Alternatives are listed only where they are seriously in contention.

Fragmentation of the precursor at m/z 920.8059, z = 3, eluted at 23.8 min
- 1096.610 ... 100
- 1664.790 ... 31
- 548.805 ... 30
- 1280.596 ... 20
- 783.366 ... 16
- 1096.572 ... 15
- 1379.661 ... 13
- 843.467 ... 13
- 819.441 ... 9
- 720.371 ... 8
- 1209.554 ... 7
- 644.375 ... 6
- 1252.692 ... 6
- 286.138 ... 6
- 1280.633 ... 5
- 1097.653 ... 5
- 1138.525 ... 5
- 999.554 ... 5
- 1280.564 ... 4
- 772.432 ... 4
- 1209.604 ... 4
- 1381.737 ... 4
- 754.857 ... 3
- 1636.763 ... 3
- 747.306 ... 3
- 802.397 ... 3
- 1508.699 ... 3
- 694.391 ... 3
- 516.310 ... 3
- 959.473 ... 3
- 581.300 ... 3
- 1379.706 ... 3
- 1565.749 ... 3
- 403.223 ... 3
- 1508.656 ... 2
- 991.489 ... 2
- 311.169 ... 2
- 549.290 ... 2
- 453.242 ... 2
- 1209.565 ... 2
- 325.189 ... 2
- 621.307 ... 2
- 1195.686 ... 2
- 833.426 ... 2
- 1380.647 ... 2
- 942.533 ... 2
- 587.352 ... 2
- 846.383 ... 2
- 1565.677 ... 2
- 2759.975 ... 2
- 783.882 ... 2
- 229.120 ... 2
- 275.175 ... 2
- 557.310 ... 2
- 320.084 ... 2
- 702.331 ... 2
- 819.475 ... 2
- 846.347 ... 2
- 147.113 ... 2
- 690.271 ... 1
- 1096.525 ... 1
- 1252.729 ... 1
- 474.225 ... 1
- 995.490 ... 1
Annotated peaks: 147.113 (y1), 275.175 (y3), 403.223 (y4), 516.310 (y5), 587.352 (y6), 644.375 (y7), 772.432 (y8), 843.467 (y9), 942.533 (y10), 999.554 (y11), 1096.610 (y12), 548.805 (y12++), 1195.686 (y13), 1252.692 (y14), 1381.737 (y15), 474.225 (b4), 621.307 (b5), 720.371 (b6), 819.441 (b7), 991.489 (b9), 1138.525 (b10), 1209.565 (b11), 1280.596 (b12), 1379.661 (b13), 1508.699 (b14), 1565.749 (b15), 1664.790 (b16), 802.397 (b7-NH3), 229.120 (int. VE), 286.138 (int. VEG), 311.169 (int. PNV), 325.189 (int. PGVA), 453.242 (int. PGVAQ), 557.310 (int. PNVFV), 1380.647 (b13 isotope)
Candidates:
1) YPNVFVVGDM[Oxidation]AAVEGVPGVAQGAIQGAK [95%]
Theoretical neutral mass: 2759.3953 Da
Precursor mass error: +0.2 ppm
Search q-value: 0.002
Precursor neutral mass: 2759.396 Da

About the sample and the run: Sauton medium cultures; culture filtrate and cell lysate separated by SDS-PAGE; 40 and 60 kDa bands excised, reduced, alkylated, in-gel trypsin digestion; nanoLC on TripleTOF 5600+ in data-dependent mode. The sample: organism: Mycobacterium bovis BCG; medium: Sauton medium; extract: SDS-PAGE gel band, in-gel trypsin digest. Peptides were generated by digestion with trypsin. What were the spectra measured on? TripleTOF 5600.